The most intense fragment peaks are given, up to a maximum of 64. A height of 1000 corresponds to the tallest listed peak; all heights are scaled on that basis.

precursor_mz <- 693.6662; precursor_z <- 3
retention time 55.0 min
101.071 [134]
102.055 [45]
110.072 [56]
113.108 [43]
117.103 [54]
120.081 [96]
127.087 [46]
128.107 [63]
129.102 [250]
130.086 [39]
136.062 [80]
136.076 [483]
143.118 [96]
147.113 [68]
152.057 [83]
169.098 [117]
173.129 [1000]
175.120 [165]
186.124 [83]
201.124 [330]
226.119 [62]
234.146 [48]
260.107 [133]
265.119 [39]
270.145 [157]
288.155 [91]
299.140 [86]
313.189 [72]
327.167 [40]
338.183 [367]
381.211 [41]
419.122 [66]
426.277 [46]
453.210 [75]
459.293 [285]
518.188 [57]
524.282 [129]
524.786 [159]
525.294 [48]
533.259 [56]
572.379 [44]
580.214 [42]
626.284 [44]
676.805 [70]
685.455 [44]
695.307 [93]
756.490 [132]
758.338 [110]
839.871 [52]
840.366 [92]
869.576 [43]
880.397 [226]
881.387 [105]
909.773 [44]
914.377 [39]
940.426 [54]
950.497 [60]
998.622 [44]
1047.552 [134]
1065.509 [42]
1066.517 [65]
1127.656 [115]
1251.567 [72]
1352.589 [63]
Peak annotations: 175.120 (y1 +R), 338.183 (y2 +Y), 453.210 (y3 +D), 695.307 (y5 +NQ), 880.397 (y7 +GQ), 1065.509 (y8 +K[Carbamidomethyl]), 533.259 (y8++), 1251.567 (y10 +GE), 626.284 (y10++), 676.805 (y11++ +T), 758.338 (y12++ +Y), 839.871 (y13++ +Y), 201.124 (b2 +SI), 288.155 (b3 +S), 270.145 (b3-H2O), 173.129 (a2), 265.119 (int. YT), 101.071 (imm. Q), 102.055 (imm. E), 136.076 (imm. Y), 840.366 (y13++ 13C)
Top candidate: SISLYYTGEK[Carbamidomethyl]GQNQDYR (medium)
Measured neutral mass: 2077.977 Da

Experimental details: The study covers Escherichia coli and Homo sapiens. Sample conditions: strain: HEK-293; material: cells; method: Q Exactive, data-dependent HCD, unlabeled. Digest: trypsin. How were the ions fragmented? By HCD.